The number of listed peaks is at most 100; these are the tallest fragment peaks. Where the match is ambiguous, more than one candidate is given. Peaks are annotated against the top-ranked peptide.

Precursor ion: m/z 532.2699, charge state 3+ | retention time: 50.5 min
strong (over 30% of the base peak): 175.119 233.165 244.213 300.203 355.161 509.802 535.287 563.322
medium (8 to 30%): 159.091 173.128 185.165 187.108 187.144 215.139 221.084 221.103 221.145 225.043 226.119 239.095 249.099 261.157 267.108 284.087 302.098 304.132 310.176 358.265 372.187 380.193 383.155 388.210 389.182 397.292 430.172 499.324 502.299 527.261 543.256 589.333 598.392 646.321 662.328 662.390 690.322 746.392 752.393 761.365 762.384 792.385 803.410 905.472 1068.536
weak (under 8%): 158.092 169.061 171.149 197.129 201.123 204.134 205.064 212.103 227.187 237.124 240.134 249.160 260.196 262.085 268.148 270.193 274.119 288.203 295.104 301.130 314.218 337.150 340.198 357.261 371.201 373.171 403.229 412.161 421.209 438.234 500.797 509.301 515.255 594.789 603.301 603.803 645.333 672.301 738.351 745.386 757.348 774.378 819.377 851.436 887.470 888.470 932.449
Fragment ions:
310.176  y2
438.234  y3
535.287  y4
268.148  y4(2+)
792.385  y6
905.472  y7
1068.536  y8
603.301  y9(2+)
261.157  b2
527.261  b4
690.322  b5
803.410  b6
932.449  b7
421.209  y3-NH3
646.321  y5-NH3
774.378  y6-H2O
887.470  y7-H2O
594.789  y9-NH3(2+)
372.187  b3-H2O
233.165  a2
662.328  a5
337.150  internal-EQP-H2O
355.161  internal-EQP
380.193  internal-IEH
389.182  internal-PQY
412.161  internal-EHY-H2O
430.172  internal-EHY
543.256  internal-IEHY
603.803  y9(2+) 13C
Top candidate: FIEHYIEQPQYK (prob. 0.99)
Mods: none; Formula: C76H107N17O21; Calculated monoisotopic mass: 1593.7827 Da; Share of listed intensity explained: 31%; Bonds covered: 9 of 11; Source protein: Ras family GTPase (EHI_091090, C4M7P6); Protein's organism: Entamoeba histolytica; Order not fixed by the main ion series: F1-I2, Y11-K12

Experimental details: Sample source (organism): Entamoeba histolytica HM-1:IMSS. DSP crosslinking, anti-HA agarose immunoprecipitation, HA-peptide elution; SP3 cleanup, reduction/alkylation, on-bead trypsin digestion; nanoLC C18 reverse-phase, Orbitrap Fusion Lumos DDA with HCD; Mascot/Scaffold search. Sample conditions: strain: HM-1:IMSS; material: trophozoites; genotype: empty vector (pEhEx-HA mock); treatment: DSP crosslinking; medium: BIS medium; extract: anti-HA co-immunoprecipitation eluate. Proteins were proteolysed with trypsin. MS used: Orbitrap Fusion Lumos.